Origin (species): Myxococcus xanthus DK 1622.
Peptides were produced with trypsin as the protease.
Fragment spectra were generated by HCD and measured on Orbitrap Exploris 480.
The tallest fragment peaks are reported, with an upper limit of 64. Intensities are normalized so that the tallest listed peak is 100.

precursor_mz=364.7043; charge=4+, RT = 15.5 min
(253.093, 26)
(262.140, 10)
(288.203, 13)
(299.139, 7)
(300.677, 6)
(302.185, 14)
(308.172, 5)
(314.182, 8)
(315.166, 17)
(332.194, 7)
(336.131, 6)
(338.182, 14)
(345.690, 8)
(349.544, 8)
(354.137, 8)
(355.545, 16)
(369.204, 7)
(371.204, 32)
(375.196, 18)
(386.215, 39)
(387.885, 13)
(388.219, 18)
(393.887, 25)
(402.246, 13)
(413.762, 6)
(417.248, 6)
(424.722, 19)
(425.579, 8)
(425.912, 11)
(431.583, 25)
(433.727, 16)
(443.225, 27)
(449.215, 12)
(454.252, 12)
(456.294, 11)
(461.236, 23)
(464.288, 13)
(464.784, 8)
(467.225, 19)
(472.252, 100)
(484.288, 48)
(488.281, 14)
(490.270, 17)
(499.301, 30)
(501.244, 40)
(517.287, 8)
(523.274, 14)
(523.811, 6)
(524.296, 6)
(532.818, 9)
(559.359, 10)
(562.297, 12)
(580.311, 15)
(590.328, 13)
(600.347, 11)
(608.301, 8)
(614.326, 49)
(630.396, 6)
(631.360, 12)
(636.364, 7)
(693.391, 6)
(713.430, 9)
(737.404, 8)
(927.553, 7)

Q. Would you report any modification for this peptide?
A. None to report.

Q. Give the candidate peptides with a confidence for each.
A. YIDHTLLKPEAR (confident)

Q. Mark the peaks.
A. 375.196 is y3 | 472.252 is y4 | 600.347 is y5 | 300.677 is y5^2 | 713.430 is y6 | 413.762 is y7^2 | 927.553 is y8 | 464.288 is y8^2 | 532.818 is y9^2 | 355.545 is y9^3 | 590.328 is y10^2 | 393.887 is y10^3 | 431.583 is y11^3 | 523.811 is y9-H2O^2 | 524.296 is y9-NH3^2 | 467.225 is internal-IDHT

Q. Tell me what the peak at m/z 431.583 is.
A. Assignment for m/z 431.583: y11^3, i.e. the last 11 residues (IDHTLLKPEAR), charge 3+.

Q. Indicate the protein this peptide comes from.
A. Deoxyribose-phosphate aldolase (deoC, Q1D0G6), residues 13 to 24.

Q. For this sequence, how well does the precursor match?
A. theoretical_mz=364.7043; error=0.0 ppm.

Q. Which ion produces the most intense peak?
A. For m/z 472.252, the assignment is y4: the last 4 residues (PEAR), charge 1+.